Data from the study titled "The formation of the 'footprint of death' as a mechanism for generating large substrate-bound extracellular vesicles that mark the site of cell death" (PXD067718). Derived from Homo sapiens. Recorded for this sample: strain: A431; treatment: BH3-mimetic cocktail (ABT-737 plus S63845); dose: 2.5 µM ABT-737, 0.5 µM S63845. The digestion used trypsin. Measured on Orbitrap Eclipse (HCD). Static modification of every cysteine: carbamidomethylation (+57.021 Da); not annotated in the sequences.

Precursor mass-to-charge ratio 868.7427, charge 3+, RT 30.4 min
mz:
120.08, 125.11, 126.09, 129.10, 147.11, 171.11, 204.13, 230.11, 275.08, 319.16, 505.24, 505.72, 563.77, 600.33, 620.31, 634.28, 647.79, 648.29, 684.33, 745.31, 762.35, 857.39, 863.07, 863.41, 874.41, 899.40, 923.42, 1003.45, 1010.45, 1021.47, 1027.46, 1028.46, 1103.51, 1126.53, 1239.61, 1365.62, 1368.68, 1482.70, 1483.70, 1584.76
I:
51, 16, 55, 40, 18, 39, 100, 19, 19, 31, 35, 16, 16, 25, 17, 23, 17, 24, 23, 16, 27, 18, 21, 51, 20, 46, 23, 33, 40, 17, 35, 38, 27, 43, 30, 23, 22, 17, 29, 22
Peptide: [Acetyl]-KTQTVCNFTDGALVQHQEWDGK [85%]
Modified residues: acetylation on the N-terminus | Chemical formula: C112H170N32O38S | Precursor mass error: -0.5 ppm | Bond coverage: 17 of 21 | Protein match: Fatty acid-binding protein 5 (FABP5, Q01469) | Position in protein: 82-103 | Precursor neutral mass: 2603.206 Da
Ions assigned:
| m/z | ion |
|---|---|
| 204.13 | y2 |
| 120.08 | immonium F |
| 863.41 | p-NH3³⁺ M+1 |
| 899.40 | y7 |
| 1126.53 | y9 |
| 1010.45 | y8-NH3 |
| 129.10 | y1-H2O |
| 171.11 | b1 |
| 1028.46 | y8 M+1 |
| 1027.46 | y8 |
| 505.24 | y4 |
| 1003.45 | b8-H2O |
| 319.16 | y3 |
| 1239.61 | y10 |
| 1483.70 | y13 M+1 |
| 762.35 | y6 |
| 600.33 | b5 |
| 648.29 | b11²⁺ M+1 |
| 634.28 | y5 |
| 1365.62 | b12 |
| 684.33 | y12²⁺ |
| 863.07 | p-NH3³⁺ |
| 874.41 | b7 |
| 230.11 | internal TQ |
| 275.08 | internal CN |
| 857.39 | b7-NH3 |
| 147.11 | y1 |
| 620.31 | y10²⁺ |
| 647.79 | b11²⁺ |
| 1482.70 | y13 |
| 1021.47 | b8 |
| 563.77 | y9²⁺ |
| 505.72 | y8-NH3²⁺ |
| 745.31 | y6-NH3 |